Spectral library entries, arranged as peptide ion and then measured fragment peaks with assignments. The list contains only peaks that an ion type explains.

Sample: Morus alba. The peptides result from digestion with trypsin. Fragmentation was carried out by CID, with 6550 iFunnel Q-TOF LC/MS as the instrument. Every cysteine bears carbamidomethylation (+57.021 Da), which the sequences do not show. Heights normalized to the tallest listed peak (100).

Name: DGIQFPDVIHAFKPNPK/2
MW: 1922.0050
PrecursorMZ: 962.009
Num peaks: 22
72.078 45 immonium V
84.079 23 immonium K-NH3
86.097 72 immonium L/I
101.071 100 immonium Q
120.080 38 immonium F
244.166 28 y2
286.137 24 b3
455.252 55 y4
543.257 27 b5-H2O
561.264 18 b5
583.351 27 y5
784.426 19 y7-NH3
872.415 24 b8
904.485 27 y16 2+
938.526 32 y8
939.535 34 y8 M+1
953.008 43 parent-H2O 2+
953.493 41 parent-NH3 2+
1150.666 30 y10
1362.754 50 y12
1363.754 54 y12 M+1
1509.798 32 y13
Chance of being right: 99%

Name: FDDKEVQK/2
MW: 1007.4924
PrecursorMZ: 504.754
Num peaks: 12
120.079 67 immonium F
129.102 100 y1-H2O
130.084 32 y1-NH3
147.112 31 y1
275.172 42 y2
373.706 90 y6 2+
378.127 26 b3
495.754 44 parent-H2O 2+
734.338 41 b6
746.399 42 y6
844.400 41 b7-H2O
861.425 41 y7
Chance of being right: 95%